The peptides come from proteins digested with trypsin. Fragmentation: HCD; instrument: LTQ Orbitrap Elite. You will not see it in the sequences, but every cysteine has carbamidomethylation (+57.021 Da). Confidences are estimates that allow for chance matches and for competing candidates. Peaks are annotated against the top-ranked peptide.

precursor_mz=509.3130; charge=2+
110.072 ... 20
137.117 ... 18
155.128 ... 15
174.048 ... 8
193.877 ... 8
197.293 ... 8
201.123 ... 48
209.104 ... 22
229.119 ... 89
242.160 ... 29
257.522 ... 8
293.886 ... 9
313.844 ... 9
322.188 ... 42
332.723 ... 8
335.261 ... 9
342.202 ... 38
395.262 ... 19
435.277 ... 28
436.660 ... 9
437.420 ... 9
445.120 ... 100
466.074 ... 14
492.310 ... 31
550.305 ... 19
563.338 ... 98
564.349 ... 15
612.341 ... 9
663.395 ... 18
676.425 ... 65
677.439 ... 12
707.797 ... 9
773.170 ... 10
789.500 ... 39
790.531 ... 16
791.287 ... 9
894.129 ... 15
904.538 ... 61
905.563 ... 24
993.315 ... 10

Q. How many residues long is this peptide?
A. Residue count: 9.

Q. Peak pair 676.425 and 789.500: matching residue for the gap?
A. The gap amounts to 113.075; the matching residue is leucine or isoleucine (L/I) at residue mass 113.084.

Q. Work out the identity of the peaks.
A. y1 at 155.13 | y5 at 563.34 | y6 at 676.43 | y7 at 789.50 | y7(2+) at 395.26 | y8 at 904.54 | b2 at 229.12 | b3 at 342.20 | y1-H2O at 137.12 | a2 at 201.12 | imm(H) at 110.07

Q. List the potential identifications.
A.
- IDILIGTHK[Label:13C(6)15N(2)]	secure